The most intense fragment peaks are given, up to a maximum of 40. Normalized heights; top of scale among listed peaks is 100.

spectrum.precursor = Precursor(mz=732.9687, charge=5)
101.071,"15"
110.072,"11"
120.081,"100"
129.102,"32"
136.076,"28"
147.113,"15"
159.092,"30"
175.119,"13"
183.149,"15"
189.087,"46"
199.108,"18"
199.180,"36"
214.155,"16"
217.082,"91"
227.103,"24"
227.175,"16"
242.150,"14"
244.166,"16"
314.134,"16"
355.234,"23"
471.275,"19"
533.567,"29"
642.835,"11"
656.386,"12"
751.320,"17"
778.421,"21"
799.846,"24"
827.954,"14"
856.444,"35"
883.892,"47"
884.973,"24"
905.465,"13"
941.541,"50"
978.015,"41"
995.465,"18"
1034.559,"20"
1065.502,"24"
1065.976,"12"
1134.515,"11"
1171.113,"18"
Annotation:
* 175.119 = y_1 +R
* 751.320 = y_13(2+)
* 799.846 = y_14(2+) +P
* 533.567 = y_14(3+)
* 883.892 = y_16(2+) +PA
* 227.175 = b_2 +LL
* 355.234 = b_3 +Q
* 199.180 = a_2
* 101.071 = immonium Q
* 110.072 = immonium H
* 120.081 = immonium F
* 136.076 = immonium Y
Peptide: LLQLPLGFLYVHHTYVPAPPCTDFTRCAANM[Oxidation]R (60%)

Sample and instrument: The study's record names Homo sapiens and Mycobacterium tuberculosis H37Rv. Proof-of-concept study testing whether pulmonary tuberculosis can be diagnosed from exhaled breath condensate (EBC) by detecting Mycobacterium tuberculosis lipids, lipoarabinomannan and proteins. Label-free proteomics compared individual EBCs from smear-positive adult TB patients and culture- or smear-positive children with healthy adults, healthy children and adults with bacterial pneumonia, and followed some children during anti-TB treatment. EBC lyophilised; 35 µg protein in 5% SDS, TCEP/chloroacetamide, S-Trap trypsin digestion; nanoLC C18 50 cm, 60 min gradient, Q Exactive HF-X DDA top12 HCD; Mascot search against human and M. tuberculosis H37Rv. Recorded for this sample: material: exhaled breath condensate; extract: total protein, trypsin digest. Enzyme: trypsin. MS instrument: Q Exactive HF-X.